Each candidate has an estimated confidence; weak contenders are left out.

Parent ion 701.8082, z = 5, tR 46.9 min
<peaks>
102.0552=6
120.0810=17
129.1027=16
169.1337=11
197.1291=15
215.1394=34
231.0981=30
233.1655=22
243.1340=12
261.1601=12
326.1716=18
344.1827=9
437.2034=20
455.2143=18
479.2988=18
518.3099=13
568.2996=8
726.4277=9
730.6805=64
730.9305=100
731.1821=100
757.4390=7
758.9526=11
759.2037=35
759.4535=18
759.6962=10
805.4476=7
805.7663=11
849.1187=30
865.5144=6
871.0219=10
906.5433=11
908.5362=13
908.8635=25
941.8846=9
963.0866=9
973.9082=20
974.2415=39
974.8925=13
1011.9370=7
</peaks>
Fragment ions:
518.3099 y4
479.2988 y8++
871.0219 y15++
906.5433 y16++ +A
963.0866 y17++ +I
865.5144 y23+++
908.5362 y24+++ +E
973.9082 y26+++ +PV
243.1340 b2 +EL
344.1827 b3 +T
326.1716 b3-H2O
455.2143 b4-H2O
568.2996 b5-H2O
102.0552 a1
215.1394 a2
120.0810 immonium F
908.8635 y24+++ 13C
974.2415 y26+++ 13C
Best hit: ELTELPVEELAEKVIAGEIKIKDTPIKPVFR
Confidence: 90%
Other possibilities: none
Modified residues: none
Chemical formula: C161H270N38O48
Error: +5.5 ppm
Share of listed intensity explained: 34%
Organism: Methanococcus maripaludis

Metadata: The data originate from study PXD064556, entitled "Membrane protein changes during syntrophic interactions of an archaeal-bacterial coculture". Species in the dataset: Nitratidesulfovibrio vulgaris str. Hildenborough and Methanococcus maripaludis S2. Proteins were digested with trypsin. The instrument was Orbitrap Exploris 480, and the fragmentation method was HCD.